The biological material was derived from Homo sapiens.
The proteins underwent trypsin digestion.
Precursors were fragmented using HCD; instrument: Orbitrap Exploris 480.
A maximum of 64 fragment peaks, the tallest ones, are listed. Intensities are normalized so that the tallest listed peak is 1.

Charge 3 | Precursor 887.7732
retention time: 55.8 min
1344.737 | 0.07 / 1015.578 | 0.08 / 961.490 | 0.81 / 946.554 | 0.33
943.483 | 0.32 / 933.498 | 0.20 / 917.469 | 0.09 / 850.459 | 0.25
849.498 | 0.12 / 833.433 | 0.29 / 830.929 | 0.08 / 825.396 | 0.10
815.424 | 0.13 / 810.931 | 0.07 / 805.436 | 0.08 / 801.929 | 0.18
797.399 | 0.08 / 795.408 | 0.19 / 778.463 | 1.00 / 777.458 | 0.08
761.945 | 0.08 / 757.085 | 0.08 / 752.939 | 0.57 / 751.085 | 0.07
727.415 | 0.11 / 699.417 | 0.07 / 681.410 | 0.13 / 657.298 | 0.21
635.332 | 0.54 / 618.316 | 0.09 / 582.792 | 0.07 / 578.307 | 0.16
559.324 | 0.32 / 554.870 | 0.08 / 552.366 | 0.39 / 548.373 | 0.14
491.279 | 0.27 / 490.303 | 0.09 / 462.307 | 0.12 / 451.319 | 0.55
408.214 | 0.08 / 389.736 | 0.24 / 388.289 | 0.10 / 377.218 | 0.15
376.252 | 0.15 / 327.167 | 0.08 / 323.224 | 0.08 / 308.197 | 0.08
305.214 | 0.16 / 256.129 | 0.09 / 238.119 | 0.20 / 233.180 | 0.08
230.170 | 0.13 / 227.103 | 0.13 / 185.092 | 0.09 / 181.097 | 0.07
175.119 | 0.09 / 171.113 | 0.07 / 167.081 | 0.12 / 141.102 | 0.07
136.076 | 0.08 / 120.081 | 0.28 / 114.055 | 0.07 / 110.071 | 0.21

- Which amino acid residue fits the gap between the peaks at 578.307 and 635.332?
  The interval measures 57.025 and matches glycine (G), residue mass 57.021.

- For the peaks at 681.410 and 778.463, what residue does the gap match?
  Gap of 97.053 observed, consistent with residue mass 97.053 for proline (P).

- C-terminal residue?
  Lysine, i.e. K.

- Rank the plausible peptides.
  (+304.21)-ADSGPTQPPLS(+79.97)LS(+79.97)PAPETK(+304.21) - near certain

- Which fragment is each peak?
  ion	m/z
y1	451.319
y2	552.366
y3	681.410
y4	778.463
y4^2	389.736
y5	849.498
y6	946.554
b1	376.252
b2	491.279
b3	578.307
b4	635.332
b6	833.433
b7	961.490
y7-H3PO4	1015.578
y12-H3PO4^2	801.929
b6-H2O	815.424
b7-H2O	943.483
a6	805.436
a7	933.498
internal PE	227.103
internal GPT-H2O	238.119
internal GPT	256.129
internal PPL	308.197
internal PTQ	327.167
tag ion	305.214

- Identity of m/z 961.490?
  The ion b7 gives the peak at m/z 961.490; it corresponds to the first 7 residues (ADSGPTQ), charge 1+.

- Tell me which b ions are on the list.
  b1, b2, b3, b4, b6 and b7.

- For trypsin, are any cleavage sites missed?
  No, none.

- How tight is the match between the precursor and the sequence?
  m/z (calc) = 887.7738; error = -0.7 ppm.